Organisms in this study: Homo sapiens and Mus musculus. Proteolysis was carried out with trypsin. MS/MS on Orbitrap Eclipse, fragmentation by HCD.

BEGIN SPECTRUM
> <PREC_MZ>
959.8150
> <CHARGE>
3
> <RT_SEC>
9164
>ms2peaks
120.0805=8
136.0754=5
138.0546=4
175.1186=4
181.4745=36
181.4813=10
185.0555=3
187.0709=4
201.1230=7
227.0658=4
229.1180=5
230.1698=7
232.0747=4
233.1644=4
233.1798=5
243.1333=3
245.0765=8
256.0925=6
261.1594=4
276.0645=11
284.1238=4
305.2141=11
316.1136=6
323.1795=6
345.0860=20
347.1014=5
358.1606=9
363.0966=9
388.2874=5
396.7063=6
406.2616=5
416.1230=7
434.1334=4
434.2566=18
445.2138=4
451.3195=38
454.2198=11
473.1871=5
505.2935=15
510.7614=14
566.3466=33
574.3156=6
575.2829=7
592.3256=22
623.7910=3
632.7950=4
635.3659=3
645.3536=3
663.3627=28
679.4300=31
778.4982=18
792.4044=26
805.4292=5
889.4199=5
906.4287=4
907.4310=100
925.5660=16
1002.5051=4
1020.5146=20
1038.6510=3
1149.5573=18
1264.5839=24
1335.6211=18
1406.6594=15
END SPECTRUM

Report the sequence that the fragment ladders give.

Precursor (3+) at m/z 959.8150: neutral mass 2876.423 Da.

y ladder as read from the C-terminus, with water plus a proton (19.018) as the base:
y1 451.3195: +432.3017 = K(+304.21)
y2 566.3466: +115.0271 = D
y3 679.4300: +113.0834 = L/I
y4 778.4982: +99.0682 = V
y5 925.5660: +147.0678 = F
y6 1038.6510: +113.0850 = L/I
The whole peptide (MH+) lies 1838.78 above the last y ion, matching residues left unassigned

b ladder, starting at 1.007 for a proton, read from the N-terminus:
b1 434.2566: +433.2493 = E with the terminal +304.21
b2 505.2935: +71.0369 = A
b3 592.3256: +87.0321 = S
b4 663.3627: +71.0371 = A
b5 792.4044: +129.0417 = E
b6 907.4310: +115.0266 = D
b7 1020.5146: +113.0836 = L/I
b8 1149.5573: +129.0427 = E
b9 1264.5839: +115.0266 = D
b10 1335.6211: +71.0372 = A
b11 1406.6594: +71.0383 = A

Joining the ladders at b 1406.6594 and y 1038.6510: 433.13 = residues left unassigned

That gives [TMTpro]-EASAEDLEDAA{433.13}LFVLDK[TMTpro]; these steps do not settle the rest. Leu and Ile weigh the same, so both are written L.

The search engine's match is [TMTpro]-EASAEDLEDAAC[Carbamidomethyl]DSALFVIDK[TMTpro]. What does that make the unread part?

C[Carbamidomethyl]DSA weighs 433.127, for the gap of 433.13.
Calculated mass 2876.425 Da; observed 2876.423 Da.

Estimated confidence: 0.99
Marked peaks:
120.0805 F immonium
187.0709 internal DA
201.1230 internal DL-CO
227.0658 internal ED-H2O
229.1180 internal DL
232.0747 internal AC[Carbamidomethyl]
233.1644 internal LF-CO
243.1333 internal LE
245.0765 internal ED
261.1594 internal LF
276.0645 internal C[Carbamidomethyl]D
305.2141 tag ion
316.1136 internal AED
345.0860 internal C[Carbamidomethyl]DS-H2O
347.1014 internal AC[Carbamidomethyl]D
358.1606 internal EDL
363.0966 internal C[Carbamidomethyl]DS
406.2616 a1
434.1334 internal AC[Carbamidomethyl]DS
434.2566 b1
451.3195 y1
473.1871 internal DLED
505.2935 b2
566.3466 y2
574.3156 b3-H2O
592.3256 b3
635.3659 a4
645.3536 b4-H2O
663.3627 b4
679.4300 y3
778.4982 y4
792.4044 b5
889.4199 b6-H2O
907.4310 b6
925.5660 y5
1002.5051 b7-H2O
1020.5146 b7
1038.6510 y6
1149.5573 b8
1264.5839 b9
1335.6211 b10
1406.6594 b11